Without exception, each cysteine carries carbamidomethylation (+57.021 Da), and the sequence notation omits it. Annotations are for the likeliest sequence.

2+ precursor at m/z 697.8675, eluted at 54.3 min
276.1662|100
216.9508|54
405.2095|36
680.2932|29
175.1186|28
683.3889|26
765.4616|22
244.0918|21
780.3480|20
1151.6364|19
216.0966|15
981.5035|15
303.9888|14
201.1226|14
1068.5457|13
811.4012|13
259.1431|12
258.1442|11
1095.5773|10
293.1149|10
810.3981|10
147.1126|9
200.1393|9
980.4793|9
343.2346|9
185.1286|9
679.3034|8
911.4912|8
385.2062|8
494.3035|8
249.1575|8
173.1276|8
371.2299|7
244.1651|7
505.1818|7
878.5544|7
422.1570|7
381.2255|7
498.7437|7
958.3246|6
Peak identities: 147.1126 (y1), 244.1651 (y2), 381.2255 (y3), 494.3035 (y4), 765.4616 (y7), 878.5544 (y8), 1151.6364 (y11), 244.0918 (b2), 216.0966 (a2)
Interpretation: NESGEISAIIHPK [very strong, 99%]
Modified residues: none
Monoisotopic mass: 1393.7201 Da
Intensity explained: 18%
Protein: Aspartoacylase (ASPA, P46446)
Residues: 234-246
Species: Bos taurus
Residues the ladder does not order: N1-E2, S3-E5, S7-I9

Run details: The sample is from Bos taurus. Sample conditions: material: hypothalamic arcuate nucleus. Digest: trypsin. Acquired on Q Exactive HF with HCD.